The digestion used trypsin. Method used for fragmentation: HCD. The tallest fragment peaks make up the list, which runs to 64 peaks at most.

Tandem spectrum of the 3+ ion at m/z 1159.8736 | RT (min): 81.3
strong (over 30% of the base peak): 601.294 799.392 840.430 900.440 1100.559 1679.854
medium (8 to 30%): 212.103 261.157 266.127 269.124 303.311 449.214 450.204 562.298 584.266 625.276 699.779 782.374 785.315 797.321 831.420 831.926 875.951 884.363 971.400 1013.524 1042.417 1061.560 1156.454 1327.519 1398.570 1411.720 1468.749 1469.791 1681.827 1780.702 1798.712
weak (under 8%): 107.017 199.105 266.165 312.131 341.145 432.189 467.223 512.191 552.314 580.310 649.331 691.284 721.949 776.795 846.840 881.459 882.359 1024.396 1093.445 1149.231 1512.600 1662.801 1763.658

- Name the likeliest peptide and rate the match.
  HQMDLGDSSANGNANGASAPNGPTISLTPTPNENK, confident, 99%

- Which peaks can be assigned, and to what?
  y2 261.157 | y5 601.294 | y7 799.392 | y8 900.440 | y9 1013.524 | y10 1100.559 | y13 1411.720 | y14 1468.749 | y16 1679.854 | y16 2+ 840.430 | y17 2+ 875.951 | b2 266.127 | b4 512.191 | b5 625.276 | b7 797.321 | b8 884.363 | b9 971.400 | b10 1042.417 | b11 1156.454 | b13 1327.519 | b14 1398.570 | b14 2+ 699.779 | b15 1512.600 | b16 2+ 785.315 | b19 1798.712 | y5-NH3 584.266 | y7-NH3 782.374 | y12-NH3 2+ 649.331 | y16-NH3 1662.801 | y16-H2O 2+ 831.420 | y16-NH3 2+ 831.926 | b10-H2O 1024.396 | b14-NH3 2+ 691.284 | b16-NH3 2+ 776.795 | b19-H2O 1780.702 | int. PT 199.105 | int. PN 212.103 | int. PNG 269.124 | int. PNE 341.145 | int. PNGPT 467.223 | int. PNGPTI 580.310

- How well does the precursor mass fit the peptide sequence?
  Since the calculated m/z is 1159.8694, the error works out to +3.7 ppm.

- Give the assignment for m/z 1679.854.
  Ion y16 is the peak at m/z 1679.854: the last 16 residues (PNGPTISLTPTPNENK), charge 1+.

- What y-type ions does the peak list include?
  y2, y5, y7, y8, y9, y10, y13, y14, y16 and y17.